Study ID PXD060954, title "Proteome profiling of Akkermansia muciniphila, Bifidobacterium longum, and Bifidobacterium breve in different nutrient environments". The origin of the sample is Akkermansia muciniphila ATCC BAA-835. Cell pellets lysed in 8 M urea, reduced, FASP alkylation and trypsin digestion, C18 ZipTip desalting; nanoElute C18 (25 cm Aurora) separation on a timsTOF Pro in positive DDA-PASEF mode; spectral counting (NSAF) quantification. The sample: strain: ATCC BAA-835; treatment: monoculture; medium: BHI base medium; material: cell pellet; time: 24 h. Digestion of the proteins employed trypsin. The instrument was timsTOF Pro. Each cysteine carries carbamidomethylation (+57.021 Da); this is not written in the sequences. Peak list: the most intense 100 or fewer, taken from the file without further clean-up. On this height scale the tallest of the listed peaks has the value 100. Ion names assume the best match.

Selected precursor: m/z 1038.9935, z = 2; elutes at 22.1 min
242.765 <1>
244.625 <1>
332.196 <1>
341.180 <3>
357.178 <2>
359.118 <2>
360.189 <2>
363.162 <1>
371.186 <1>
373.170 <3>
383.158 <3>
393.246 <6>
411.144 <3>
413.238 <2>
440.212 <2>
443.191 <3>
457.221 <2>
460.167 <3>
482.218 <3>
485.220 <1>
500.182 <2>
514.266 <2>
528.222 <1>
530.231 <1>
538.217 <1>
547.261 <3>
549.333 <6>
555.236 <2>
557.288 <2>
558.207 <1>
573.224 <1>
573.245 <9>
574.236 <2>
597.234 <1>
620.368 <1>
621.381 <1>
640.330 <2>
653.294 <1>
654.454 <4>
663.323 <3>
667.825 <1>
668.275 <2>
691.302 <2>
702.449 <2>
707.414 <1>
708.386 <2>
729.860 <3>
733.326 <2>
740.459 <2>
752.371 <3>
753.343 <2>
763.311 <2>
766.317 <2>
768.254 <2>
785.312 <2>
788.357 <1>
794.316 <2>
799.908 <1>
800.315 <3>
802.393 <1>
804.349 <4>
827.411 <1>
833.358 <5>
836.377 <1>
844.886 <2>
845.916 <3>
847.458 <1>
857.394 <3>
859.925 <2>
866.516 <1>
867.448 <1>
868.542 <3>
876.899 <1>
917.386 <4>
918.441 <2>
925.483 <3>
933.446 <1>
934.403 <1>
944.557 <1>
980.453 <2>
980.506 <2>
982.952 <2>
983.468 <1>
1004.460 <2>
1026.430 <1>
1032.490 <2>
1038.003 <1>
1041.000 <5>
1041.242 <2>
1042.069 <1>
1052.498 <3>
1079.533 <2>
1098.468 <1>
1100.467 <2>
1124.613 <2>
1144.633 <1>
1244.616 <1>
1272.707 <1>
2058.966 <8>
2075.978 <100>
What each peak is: 393.246 -> y3 +VFK, 549.333 -> y5 +GV, 620.368 -> y6 +A, 980.506 -> y9 +LCS, 1244.616 -> y11 +TY, 573.245 -> b5, 833.358 -> b7 +PY, 934.403 -> b8 +T, 844.886 -> y15-NH3++, 555.236 -> b5-H2O, 917.386 -> b8-NH3
Sequence: IEENSPYTYLCSAGVVFK, 0.90
Mods: only the fixed ones
Mass error: -7.2 ppm
Bond coverage: 7 of 17
From protein: Single-stranded-DNA-specific exonuclease RecJ (Amuc_0051, B2ULA8)
Species: Akkermansia muciniphila
Precursor neutral mass: 2075.972 Da